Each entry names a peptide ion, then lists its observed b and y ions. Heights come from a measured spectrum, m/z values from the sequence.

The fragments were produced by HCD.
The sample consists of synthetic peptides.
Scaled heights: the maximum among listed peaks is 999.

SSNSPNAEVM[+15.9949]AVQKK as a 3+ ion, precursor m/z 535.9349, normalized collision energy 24
147.113 49 y1+
175.071 313 b2+
289.114 54 b3+
376.146 102 b4+
615.829 772 y11++
659.345 580 y12++
716.367 999 y13++
720.407 34 y6+
759.883 146 y14++

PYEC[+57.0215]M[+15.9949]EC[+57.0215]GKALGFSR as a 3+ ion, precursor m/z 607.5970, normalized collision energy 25
261.123 197 b2+
390.166 56 b3+
466.241 132 y4+
498.258 75 y9++
579.325 76 y5+
621.733 53 b10++
636.297 57 y11++
650.362 194 y6+
678.275 59 b11++
716.312 271 y12++
780.834 999 y13++
862.365 754 y14++

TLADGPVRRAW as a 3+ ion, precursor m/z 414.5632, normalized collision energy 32
205.097 22 y1+
215.139 42 b2+
276.134 7 y2+
286.176 2 b3+
392.732 9 y6++
421.243 999 y7++
432.235 16 y3+
478.757 61 y8++
514.275 484 y9++
570.817 112 y10++
841.479 5 y7+

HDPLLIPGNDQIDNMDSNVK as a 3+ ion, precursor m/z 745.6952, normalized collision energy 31
147.113 179 y1+
246.181 41 y2+
253.093 436 b2+
447.256 170 y4+
463.230 163 b4+
562.283 131 y5+
576.314 567 b5+
689.398 999 b6+
693.324 121 y6+
773.844 603 y14++
807.367 177 y7+
922.393 712 y8+
1035.478 320 y9+
1072.542 59 b10+
1163.536 47 y10+
1200.601 48 b11+
1278.563 49 y11+

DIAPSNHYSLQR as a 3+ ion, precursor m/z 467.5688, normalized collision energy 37
175.119 391 y1+
229.118 590 b2+
300.155 29 b3+
303.178 117 y2+
402.212 280 y6++
416.262 132 y3+
459.233 131 y7++
502.749 204 y8++
503.294 701 y4+
551.275 391 y9++
586.794 101 y10++
666.357 999 y5+
803.416 366 y6+
917.459 178 y7+
1004.491 389 y8+
1101.544 32 y9+

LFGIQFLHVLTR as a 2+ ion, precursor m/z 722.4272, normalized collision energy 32
175.119 275 y1+
261.160 428 b2+
276.167 149 y2+
318.181 919 b3+
389.251 236 y3+
431.265 87 b4+
443.269 39 y7++
488.319 253 y4+
507.298 139 y8++
559.324 69 b5+
563.840 118 y9++
592.351 370 y10++
625.378 664 y5+
665.885 288 y11++
706.392 44 b6+
738.462 557 y6+
885.531 695 y7+
956.535 48 b8+
1013.589 999 y8+
1126.673 61 y9+
1168.688 25 b10+
1183.695 557 y10+
1330.763 50 y11+

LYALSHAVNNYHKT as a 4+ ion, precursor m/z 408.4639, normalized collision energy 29
120.066 102 y1+
248.160 416 y2+
274.645 51 y4++
277.155 189 b2+
331.666 44 y5++
348.192 42 b3+
361.849 127 y9+++
385.219 340 y3+
388.688 84 y6++
390.860 227 y10+++
428.555 219 y11+++
438.222 75 y7++
452.234 470 y12+++
473.741 154 y8++
506.588 174 y13+++
542.270 563 y9++
548.283 128 y4+
585.786 999 y10++
642.328 714 y11++
662.326 117 y5+
677.847 701 y12++
756.391 125 b13++
776.369 290 y6+
875.437 193 y7+
946.474 346 y8+
1083.533 32 y9+
1170.565 23 y10+

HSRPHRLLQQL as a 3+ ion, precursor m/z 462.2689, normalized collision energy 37
132.102 506 y1+
225.098 129 b2+
386.210 351 b6++
442.752 265 b7++
499.294 599 b8++
563.323 999 b9++
624.370 314 y10++
627.352 434 b10++

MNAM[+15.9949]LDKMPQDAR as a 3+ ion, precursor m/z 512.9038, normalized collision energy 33
175.119 101 y1+
181.095 22 y3++
245.124 10 y4++
246.091 210 b2+
246.156 645 y2+
293.651 251 y5++
317.128 102 b3+
359.171 23 y6++
361.183 104 y3+
423.219 33 y7++
464.163 41 b4+
480.732 93 y8++
489.242 114 y4+
537.274 117 y9++
577.247 20 b5+
586.294 999 y5+
610.792 138 y10++
646.310 223 y11++
692.274 22 b6+
703.332 192 y12++
717.335 268 y6+
820.369 34 b7+
845.430 115 y7+
951.410 16 b8+
960.457 112 y8+
1048.462 9 b9+
1073.541 72 y9+